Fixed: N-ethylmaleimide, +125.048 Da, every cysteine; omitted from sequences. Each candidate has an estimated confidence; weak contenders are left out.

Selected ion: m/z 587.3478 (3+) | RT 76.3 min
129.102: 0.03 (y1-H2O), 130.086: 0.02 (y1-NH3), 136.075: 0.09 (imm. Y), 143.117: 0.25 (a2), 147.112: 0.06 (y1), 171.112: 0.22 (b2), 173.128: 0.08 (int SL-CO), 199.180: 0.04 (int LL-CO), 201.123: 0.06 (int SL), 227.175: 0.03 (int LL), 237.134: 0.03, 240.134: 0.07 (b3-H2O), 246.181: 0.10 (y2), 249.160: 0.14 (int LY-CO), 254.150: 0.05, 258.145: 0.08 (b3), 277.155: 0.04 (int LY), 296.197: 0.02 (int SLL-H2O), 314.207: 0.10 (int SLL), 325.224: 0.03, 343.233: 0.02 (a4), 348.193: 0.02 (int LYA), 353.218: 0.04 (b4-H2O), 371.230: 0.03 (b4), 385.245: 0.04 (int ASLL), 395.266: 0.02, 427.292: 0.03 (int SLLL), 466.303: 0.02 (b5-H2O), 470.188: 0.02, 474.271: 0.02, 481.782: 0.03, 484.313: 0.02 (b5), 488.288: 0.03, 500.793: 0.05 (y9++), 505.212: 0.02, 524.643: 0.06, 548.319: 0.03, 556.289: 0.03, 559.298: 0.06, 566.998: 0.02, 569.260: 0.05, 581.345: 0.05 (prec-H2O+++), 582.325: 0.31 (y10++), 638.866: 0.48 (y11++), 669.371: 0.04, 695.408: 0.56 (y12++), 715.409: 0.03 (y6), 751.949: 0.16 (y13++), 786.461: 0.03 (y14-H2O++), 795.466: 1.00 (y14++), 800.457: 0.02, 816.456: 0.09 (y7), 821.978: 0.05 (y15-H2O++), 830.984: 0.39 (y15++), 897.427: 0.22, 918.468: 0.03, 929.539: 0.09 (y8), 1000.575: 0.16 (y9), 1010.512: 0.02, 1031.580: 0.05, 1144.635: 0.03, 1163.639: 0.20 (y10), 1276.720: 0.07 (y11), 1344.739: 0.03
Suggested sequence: VASLLLYAITRPSEVK
Match probability: 99%
Also possible: nothing close
Modified residues: none
Formula: C81H138N20O23
Calculated mass: 1759.0244 Da
Precursor mass error: -1.6 ppm
Backbone bonds with an ion: 12 of 15
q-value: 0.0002
Measured neutral mass: 1759.022 Da
Residues the ladder does not order: R11-E14

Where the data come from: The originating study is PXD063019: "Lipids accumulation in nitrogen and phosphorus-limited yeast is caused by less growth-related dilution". Species in the dataset: Yarrowia lipolytica and Rhodotorula toruloides. Cryomilled cells lysed in SDS, reduced, NEM-alkylated, methanol-chloroform precipitated, UPS2 spiked, LysC/trypsin digested, medium-pH reverse-phase fractionated into 24 fractions; label-free DDA on nLC-1200 with Orbitrap Fusion Lumos, 90-min gradient. Sample details: strain: IFO0880; material: cells; method: label-free data-dependent acquisition, Orbitrap Fusion Lumos. Protease: trypsin. Method used for fragmentation: HCD.